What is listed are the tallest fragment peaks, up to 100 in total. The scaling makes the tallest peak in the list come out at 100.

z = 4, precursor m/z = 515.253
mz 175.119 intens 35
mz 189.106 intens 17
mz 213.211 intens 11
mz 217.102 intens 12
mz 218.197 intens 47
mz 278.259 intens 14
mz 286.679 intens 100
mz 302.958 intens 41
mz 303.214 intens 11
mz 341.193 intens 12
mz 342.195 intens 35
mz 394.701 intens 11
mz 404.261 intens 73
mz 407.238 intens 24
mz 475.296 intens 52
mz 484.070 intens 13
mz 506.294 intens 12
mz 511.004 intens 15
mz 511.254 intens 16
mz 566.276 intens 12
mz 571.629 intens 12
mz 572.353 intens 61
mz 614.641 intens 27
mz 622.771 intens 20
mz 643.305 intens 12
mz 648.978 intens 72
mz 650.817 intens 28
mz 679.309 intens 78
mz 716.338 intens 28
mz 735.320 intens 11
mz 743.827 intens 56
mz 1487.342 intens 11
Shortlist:
- LCEERKPQEEDEPATKR: 99%
PTMs: none
Formula: C84H140N26O32S
Matched intensity: 70%
Cleavages seen: 9 of 16
Organism: Homo sapiens
Precursor neutral mass: 2056.983 Da
Order not fixed by the main ion series: E4-D11
Peak annotations:
175.119 → y1
189.106 → a2
217.102 → b2
286.679 → y5 2+
303.214 → y2
342.195 → y6-H2O 2+
404.261 → y3
475.296 → y4
511.004 → parent-NH3 4+
511.254 → parent-NH3 4+ 13C
571.629 → y14 3+
572.353 → y5
614.641 → y15 3+
648.978 → y16 3+
679.309 → b11 2+
735.320 → b12-NH3 2+
743.827 → b12 2+

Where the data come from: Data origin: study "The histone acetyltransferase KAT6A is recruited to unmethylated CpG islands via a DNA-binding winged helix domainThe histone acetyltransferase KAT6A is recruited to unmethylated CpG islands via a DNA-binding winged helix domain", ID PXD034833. Organism(s): Homo sapiens. Conditions of this sample: strain: HEK293; material: cells; extract: FLAG immunoprecipitation. Digestion enzyme: trypsin. Tandem mass spectra were obtained on Q Exactive HF by means of HCD fragmentation.